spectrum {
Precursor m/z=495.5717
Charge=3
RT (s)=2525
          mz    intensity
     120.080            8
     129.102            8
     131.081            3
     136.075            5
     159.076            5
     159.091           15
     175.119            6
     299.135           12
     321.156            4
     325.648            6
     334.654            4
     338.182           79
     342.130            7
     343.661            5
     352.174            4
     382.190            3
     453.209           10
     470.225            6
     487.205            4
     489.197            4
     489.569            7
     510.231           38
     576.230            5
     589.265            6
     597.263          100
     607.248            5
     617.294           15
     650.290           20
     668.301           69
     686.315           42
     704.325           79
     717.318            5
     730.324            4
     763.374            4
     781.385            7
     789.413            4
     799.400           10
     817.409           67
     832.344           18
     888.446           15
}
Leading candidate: KPEDFSLASGDYR
Certainty: secure, 99%
Mods: none; Mass error: -0.7 ppm; Intensity explained: 90%; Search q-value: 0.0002
Peak annotations: 175.119 y1 | 338.182 y2 | 453.209 y3 | 510.231 y4 | 597.263 y5 | 299.135 y5(2+) | 668.301 y6 | 334.654 y6(2+) | 781.385 y7 | 470.225 b4 | 617.294 b5 | 704.325 b6 | 817.409 b7 | 888.446 b8 | 321.156 y2-NH3 | 650.290 y6-H2O | 325.648 y6-H2O(2+) | 763.374 y7-H2O | 382.190 y7-H2O(2+) | 686.315 b6-H2O | 343.661 b6-H2O(2+) | 799.400 b7-H2O | 789.413 a7 | 489.569 prec-H2O(3+) | 131.081 AS-CO internal | 159.076 AS internal | 342.130 PED internal | 489.197 PEDF internal | 576.230 PEDFS internal | 120.080 imm. F | 136.075 imm. Y

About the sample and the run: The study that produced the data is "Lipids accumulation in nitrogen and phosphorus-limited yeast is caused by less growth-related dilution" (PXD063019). Species listed for the study: Yarrowia lipolytica and Rhodotorula toruloides. Sample details: strain: IFO0880; material: cells; method: label-free data-dependent acquisition, Orbitrap Fusion Lumos. For digestion, trypsin was used. Fragmented using HCD.